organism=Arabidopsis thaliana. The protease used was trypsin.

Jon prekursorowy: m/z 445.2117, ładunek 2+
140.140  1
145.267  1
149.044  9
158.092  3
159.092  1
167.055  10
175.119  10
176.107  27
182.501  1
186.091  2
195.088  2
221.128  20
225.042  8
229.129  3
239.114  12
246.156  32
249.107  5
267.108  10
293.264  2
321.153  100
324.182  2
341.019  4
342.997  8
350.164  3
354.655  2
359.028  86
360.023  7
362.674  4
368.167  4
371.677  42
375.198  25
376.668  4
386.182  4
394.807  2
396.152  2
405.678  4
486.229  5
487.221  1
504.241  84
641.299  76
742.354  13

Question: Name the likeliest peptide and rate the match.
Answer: FTHEEAR
Certainty: very high, 99%
Competing matches: nothing close

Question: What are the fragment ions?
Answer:
y5²⁺ 321.15
y4 504.24
y5 641.30
y6²⁺ 371.68
y2 246.16
y3 375.20
a2 221.13
y6 742.35
internal-TH 239.11
y1 175.12
internal-HE 267.11
y4-H2O 486.23
b4-H2O²⁺ 249.11
b3 386.18
y6-H2O²⁺ 362.67
y1-NH3 158.09
y2-NH3 229.13
internal-HEE 396.15

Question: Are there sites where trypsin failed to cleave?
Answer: None were missed.